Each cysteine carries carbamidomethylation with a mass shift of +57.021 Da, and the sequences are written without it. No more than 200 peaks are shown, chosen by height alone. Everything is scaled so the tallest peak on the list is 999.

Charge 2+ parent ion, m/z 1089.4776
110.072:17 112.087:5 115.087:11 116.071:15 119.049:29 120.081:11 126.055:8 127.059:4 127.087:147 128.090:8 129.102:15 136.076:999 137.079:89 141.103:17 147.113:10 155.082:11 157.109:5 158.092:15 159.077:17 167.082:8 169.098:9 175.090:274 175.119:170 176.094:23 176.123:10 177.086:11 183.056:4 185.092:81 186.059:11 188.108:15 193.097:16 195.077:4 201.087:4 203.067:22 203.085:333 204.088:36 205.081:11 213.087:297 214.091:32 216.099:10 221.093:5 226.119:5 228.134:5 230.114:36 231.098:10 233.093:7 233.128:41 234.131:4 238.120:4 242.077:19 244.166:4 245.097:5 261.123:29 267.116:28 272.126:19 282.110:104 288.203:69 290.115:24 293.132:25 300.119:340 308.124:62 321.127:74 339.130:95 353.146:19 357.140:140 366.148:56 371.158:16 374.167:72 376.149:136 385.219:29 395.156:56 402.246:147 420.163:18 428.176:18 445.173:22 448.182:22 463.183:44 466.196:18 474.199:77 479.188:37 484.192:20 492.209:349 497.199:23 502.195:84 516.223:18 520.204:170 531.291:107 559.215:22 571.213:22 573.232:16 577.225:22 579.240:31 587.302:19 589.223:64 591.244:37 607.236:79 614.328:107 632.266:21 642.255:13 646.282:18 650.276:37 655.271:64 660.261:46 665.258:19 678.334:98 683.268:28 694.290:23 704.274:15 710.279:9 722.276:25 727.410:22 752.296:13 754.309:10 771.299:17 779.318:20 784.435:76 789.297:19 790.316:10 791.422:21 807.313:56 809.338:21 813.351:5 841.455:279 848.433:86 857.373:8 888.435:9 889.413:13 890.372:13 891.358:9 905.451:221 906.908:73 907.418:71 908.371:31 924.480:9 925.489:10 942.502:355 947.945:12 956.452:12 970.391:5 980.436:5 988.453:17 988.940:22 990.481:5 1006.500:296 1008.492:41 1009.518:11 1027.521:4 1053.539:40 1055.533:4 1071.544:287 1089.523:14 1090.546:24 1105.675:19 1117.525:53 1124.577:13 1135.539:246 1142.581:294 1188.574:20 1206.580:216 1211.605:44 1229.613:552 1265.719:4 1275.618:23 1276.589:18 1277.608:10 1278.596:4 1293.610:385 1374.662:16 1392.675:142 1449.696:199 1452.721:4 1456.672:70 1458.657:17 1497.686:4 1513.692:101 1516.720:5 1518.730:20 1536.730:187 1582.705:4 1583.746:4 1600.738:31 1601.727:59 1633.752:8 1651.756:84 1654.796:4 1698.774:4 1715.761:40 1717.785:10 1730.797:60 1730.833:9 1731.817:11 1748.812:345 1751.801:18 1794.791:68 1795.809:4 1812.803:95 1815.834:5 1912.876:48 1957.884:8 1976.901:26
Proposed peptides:
1. AMYPDSGYSAETGGIM[Oxidation]ENLR (prob. 0.99)
Formula: C91H140N24O34S2; Theoretical neutral mass: 2176.9405 Da; Intensity explained: 70%; Bond coverage: 16 of 19; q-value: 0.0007
Matched peaks:
112.087,R-NH3 immonium
136.076,Y immonium
137.079,Y immonium isotope
157.109,y1-H2O
158.092,y1-NH3
175.090,a2
175.119,y1
176.094,a2 isotope
176.123,y1 isotope
203.085,b2
204.088,b2 isotope
216.099,TGG internal
228.134,GGI internal
282.110,PDS-H2O internal
288.203,y2
290.115,SGY-H2O internal
300.119,PDS internal
308.124,SGY internal
357.140,PDSG internal
366.148,b3
376.149,YPD internal
385.219,y3-NH3
395.156,SGYS internal
402.246,y3
463.183,YPDS internal
520.204,PDSGY internal
531.291,y4
607.236,PDSGYS internal
614.328,y5-CH4SO
665.258,b6
694.290,a7
704.274,b7-H2O
722.276,b7
727.410,y6-CH4SO
784.435,y7-CH4SO
841.455,y8-CH4SO
848.433,y7
905.451,y8
906.908,y17++
942.502,y9-CH4SO
1006.500,y9
1071.544,y10-CH4SO
1117.525,y10-H2O
1135.539,y10
1142.581,y11-CH4SO
1188.574,y11-H2O
1206.580,y11
1229.613,y12-CH4SO
1276.589,y12-NH3
1293.610,y12
1392.675,y13-CH4SO
1449.696,y14-CH4SO
1456.672,y13
1513.692,y14
1536.730,y15-CH4SO
1582.705,y15-H2O
1600.738,y15
1651.756,y16-CH4SO
1715.761,y16
1748.812,y17-CH4SO
1794.791,y17-H2O
1795.809,y17-H2O isotope
1812.803,y17

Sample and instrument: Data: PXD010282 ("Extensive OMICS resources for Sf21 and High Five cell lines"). The study's record names Spodoptera frugiperda and Trichoplusia ni. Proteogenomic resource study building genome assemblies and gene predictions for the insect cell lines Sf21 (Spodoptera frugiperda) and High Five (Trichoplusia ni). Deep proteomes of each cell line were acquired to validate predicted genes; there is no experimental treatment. Sample conditions: strain: Sf21; material: cells; extract: tryptic peptides, high pH reversed-phase prefractionated; method: MaxQuant Andromeda peak list, HCD FTMS. Enzyme: trypsin. These are deconvoluted peaks, so an ion of higher charge, the precursor included, can appear at its 1+ m/z.